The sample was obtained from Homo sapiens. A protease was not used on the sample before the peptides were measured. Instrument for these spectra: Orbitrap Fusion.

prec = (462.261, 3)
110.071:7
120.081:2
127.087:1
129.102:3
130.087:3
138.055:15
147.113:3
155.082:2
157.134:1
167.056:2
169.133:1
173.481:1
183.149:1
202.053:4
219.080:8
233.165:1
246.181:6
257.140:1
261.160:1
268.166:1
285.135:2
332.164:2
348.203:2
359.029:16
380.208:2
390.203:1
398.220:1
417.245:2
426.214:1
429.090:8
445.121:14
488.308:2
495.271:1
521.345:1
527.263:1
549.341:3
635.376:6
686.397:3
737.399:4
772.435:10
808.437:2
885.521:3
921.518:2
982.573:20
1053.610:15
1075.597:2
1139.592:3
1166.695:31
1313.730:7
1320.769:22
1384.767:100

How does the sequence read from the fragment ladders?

Precursor: m/z 462.261; charge: 3+; neutral mass: 1383.761 Da.

y series, read from the C-terminus, beginning at water plus a proton (19.018):
y1 147.113: +128.095 = K
y2 246.181: +99.068 = V
y4 488.308: +242.127 = a gap that may be E + L/I, or K + N (this step gives no order)
y5 635.376: +147.068 = F
y6 772.435: +137.059 = H
y7 885.521: +113.086 = L/I
y8 982.573: +97.052 = P
y9 1053.610: +71.037 = A
y10 1166.695: +113.085 = L/I
y11 1313.730: +147.035 = M(+15.99)
What remains between the final y ion and the whole peptide (MH+)? 71.04 = A

b series, N-terminal residue first, counted from a proton (1.007):
b2 219.080: +218.073 = a gap that may be A + M(+15.99), or M + S (this step gives no order)
b3 332.164: +113.084 = L/I
b ion 1139.592: +807.428 = an unresolved gap
From: last b ion; to: whole peptide (MH+ - H2O); difference: 227.17 = a gap that may be K + V (this step gives no order)

These singly charged ions give only part of the sequence: AM(+15.99)LAPLHF<242.127>VK. Read L as L or I.

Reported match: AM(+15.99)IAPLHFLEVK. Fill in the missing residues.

242.127 Da is LE, whose residues add up to 242.127.
Total: 1383.758 Da calculated, 1383.761 Da from the precursor.

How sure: 99%
Fragment ions: [(1384.767, "parent"), (1166.695, "y10"), (982.573, "y8"), (1053.610, "y9"), (772.435, "y6"), (219.080, "b2"), (110.071, "imm. H"), (1313.730, "y11"), (635.376, "y5"), (246.181, "y2"), (737.399, "internal PLHFLE"), (147.113, "y1"), (129.102, "y1-H2O"), (1139.592, "b10"), (686.397, "b7-CH4SO"), (885.521, "y7"), (130.087, "y1-NH3"), (549.341, "b6-CH4SO"), (332.164, "b3"), (155.082, "b2-CH4SO"), (348.203, "internal PLH"), (1075.597, "b10-CH4SO"), (120.081, "imm. F"), (488.308, "y4"), (527.263, "internal HFLE"), (398.220, "internal LHF"), (390.203, "internal FLE"), (268.166, "b3-CH4SO"), (495.271, "internal PLHF")]